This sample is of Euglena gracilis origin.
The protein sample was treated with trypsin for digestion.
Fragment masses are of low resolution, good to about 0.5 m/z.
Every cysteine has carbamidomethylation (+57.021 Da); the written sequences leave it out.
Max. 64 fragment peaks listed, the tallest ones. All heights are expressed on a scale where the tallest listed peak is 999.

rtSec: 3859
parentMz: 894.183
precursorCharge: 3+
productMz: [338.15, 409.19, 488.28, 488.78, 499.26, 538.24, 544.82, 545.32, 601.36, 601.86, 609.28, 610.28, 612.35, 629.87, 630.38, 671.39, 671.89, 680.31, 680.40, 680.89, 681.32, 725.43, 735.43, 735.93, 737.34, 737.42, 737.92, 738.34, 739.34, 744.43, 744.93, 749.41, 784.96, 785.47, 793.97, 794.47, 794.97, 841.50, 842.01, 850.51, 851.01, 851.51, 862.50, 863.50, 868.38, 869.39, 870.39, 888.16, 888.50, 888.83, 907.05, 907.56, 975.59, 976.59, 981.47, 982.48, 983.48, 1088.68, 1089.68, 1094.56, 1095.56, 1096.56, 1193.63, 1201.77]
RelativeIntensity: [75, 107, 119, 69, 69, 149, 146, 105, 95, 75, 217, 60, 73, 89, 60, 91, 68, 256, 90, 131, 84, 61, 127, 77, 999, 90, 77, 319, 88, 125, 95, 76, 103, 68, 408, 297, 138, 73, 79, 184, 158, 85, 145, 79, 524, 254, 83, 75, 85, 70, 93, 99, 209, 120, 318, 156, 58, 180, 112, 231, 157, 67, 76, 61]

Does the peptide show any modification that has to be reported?
Modifications to report: none.

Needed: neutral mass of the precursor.
The expression (m/z − 1.00728) × 3 evaluates to 2679.527 Da.

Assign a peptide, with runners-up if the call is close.
LVHAQSILLILGTQVLLMGAAEAYR
Match confidence: 99%
Also possible: none in contention

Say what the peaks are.
y7 737.34
y8 868.38
b15(2+) 793.97
y9 981.47
y6 680.31
y8 13C 869.39
y10 1094.56
y5 609.28
b9 975.59
b16(2+) 850.51
b10 1088.68
y10 13C 1095.56
y9 13C 982.48
y4 538.24
b10(2+) 544.82
b8 862.50
b13(2+) 680.89
b14-H2O(2+) 735.43
b14(2+) 744.43
b9 13C 976.59
b9(2+) 488.28
b10 13C 1089.68
y3 409.19
b15-H2O(2+) 784.96
b17(2+) 907.56
b11(2+) 601.36
b13-H2O(2+) 671.39
b12(2+) 629.87
precursor-H2O(3+) 888.50
b8 13C 863.50
b7 749.41
y11 1193.63
y2 338.15
b16-H2O(2+) 841.50
b11 1201.77
y5 13C 610.28

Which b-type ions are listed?
b7, b8, b9, b10, b11, b12, b13, b14, b15, b16 and b17.

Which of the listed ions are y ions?
y2, y3, y4, y5, y6, y7, y8, y9, y10 and y11.